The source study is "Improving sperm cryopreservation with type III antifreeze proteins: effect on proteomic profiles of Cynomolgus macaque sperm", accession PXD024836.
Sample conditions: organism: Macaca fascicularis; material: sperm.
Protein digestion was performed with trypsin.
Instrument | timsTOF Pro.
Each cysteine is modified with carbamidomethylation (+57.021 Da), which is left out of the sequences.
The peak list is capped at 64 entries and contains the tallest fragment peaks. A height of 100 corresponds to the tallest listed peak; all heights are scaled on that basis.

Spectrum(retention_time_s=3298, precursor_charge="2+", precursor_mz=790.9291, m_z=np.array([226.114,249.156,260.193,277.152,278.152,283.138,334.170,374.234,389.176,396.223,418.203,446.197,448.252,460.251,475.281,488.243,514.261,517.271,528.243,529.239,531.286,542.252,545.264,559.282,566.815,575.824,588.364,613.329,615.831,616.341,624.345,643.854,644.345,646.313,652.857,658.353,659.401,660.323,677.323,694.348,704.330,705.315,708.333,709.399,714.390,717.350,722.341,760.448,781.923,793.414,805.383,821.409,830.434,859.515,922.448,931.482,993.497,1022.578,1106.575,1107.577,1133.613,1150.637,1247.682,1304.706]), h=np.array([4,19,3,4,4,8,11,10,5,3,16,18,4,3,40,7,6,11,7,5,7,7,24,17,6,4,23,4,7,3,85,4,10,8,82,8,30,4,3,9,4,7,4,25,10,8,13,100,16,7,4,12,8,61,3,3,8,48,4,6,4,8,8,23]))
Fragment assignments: y7 (760.448), y11++ (624.345), y12++ (652.857), y8 (859.515), y9 (1022.578), y4 (475.281), y6 (659.401), y13++ (709.399), y12 (1304.706), y5 (588.364), a2 (249.156), internal-GPQY (446.197), b5 (559.282), precursor-H2O++ (781.923), b6 (722.341), b7 (821.409), b3 (334.170), y3 (374.234), y12-NH3++ (644.345), a6 (694.348), b9 (993.497), internal-GPQ (283.138), y11 (1247.682), y10 (1150.637), b6-NH3 (705.315), internal-PQYV (488.243), a7 (793.414), a5 (531.286), b5-NH3 (542.252), y11-NH3++ (615.831), y10-H2O++ (566.815), internal-PQY (389.176), y12-H2O++ (643.854), b6-H2O (704.330), y10++ (575.824), y10-NH3 (1133.613), b10 (1106.575), b2 (277.152), internal-PQYVTA (660.323), y2 (260.193), b8 (922.448)
Putative peptide: YLGPQYVTAITNLK
Match confidence: 0.99
Calculated monoisotopic mass: 1579.8610 Da
Precursor mass error: -11.0 ppm
Backbone bonds with an ion: 12 of 13
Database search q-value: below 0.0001
Measured neutral mass: 1579.844 Da
Stretches of unproven order: L13-K14